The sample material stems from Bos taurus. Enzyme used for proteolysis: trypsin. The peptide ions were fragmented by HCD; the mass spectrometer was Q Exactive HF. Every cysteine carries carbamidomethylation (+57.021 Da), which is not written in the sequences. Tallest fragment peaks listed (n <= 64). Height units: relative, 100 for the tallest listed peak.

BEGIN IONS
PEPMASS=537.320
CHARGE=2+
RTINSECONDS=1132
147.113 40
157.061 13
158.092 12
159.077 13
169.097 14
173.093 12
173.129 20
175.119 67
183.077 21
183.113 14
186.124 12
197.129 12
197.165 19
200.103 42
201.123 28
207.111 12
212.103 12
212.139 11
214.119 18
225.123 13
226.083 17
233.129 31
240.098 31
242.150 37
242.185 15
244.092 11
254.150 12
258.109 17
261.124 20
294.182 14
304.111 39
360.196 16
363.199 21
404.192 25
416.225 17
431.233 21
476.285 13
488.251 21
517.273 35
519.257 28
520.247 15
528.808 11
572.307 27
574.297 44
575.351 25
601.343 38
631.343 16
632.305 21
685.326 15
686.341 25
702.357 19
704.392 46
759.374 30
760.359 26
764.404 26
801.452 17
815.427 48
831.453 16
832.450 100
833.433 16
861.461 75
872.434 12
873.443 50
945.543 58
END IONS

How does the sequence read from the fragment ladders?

In neutral form, the 2+ precursor at m/z 537.320 has a mass of 1072.625 Da.

y ladder from the C-terminus, baseline water + proton = 19.018:
y1 175.119: +156.101 = R
y3 363.199: +188.080 = tentatively G + M, or S + T, order unknown
y4 476.285: +113.086 = L/I
y5 575.351: +99.066 = V
y6 704.392: +129.041 = E
y7 832.450: +128.058 = Q
y8 945.543: +113.093 = L/I
Intact peptide (MH+) less the final y ion: 128.09 = K

Combined: KLQEVL{188.080}R. These steps give only the mass of each gap. Each L may be isoleucine.

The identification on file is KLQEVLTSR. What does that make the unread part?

- TS: calculated 188.080, observed 188.080
Calculated mass 1072.624 Da; observed 1072.625 Da.

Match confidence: near certain, 99%
Marked peaks: 158.092 y1-NH3; 175.119 y1; 242.185 b2; 363.199 y3; 476.285 y4; 528.808 parent-NH3++; 575.351 y5; 704.392 y6; 815.427 y7-NH3; 832.450 y7; 945.543 y8